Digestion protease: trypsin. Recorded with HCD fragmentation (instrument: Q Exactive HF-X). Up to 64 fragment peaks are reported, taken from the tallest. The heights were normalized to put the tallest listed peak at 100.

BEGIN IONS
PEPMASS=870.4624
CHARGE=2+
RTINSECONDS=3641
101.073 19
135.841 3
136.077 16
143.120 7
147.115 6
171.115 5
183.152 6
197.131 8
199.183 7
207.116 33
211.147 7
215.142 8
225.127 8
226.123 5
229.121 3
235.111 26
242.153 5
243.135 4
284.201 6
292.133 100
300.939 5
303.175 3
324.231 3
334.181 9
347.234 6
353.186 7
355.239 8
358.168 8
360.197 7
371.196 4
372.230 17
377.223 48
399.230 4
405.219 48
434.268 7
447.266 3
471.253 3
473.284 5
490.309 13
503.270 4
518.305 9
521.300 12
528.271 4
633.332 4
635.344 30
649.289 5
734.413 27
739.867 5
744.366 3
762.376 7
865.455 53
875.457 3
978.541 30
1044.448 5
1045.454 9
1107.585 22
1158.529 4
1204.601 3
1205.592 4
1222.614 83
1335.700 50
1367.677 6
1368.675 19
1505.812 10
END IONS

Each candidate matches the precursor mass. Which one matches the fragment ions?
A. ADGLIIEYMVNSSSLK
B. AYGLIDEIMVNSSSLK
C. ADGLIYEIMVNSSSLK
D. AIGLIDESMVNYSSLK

Choice B, AYGLIDEIMVNSSSLK.

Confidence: very strong, 99%
Annotation:
y1: 147.12
y3: 347.23
y4: 434.27
y5: 521.30
y6: 635.34
y7: 734.41
y8: 865.46
y9: 978.54
y10: 1107.59
y11: 1222.61
y12: 1335.70
y14: 1505.81
b2: 235.11
b3: 292.13
b4: 405.22
b5: 518.31
b6: 633.33
b7: 762.38
b8: 875.46
y11-H2O: 1204.60
y11-NH3: 1205.59
b7-H2O: 744.37
a2: 207.12
a4: 377.22
a5: 490.31
int(GL-CO): 143.12
int(GL): 171.12
int(EI-CO): 215.14
int(EI-H2O): 225.13
int(ID): 229.12
int(EI): 243.14
int(GLI): 284.20
int(YGL): 334.18
int(IDE): 358.17
int(GLID): 399.23
int(YGLI): 447.27
int(LIDE): 471.25
imm(Y): 136.08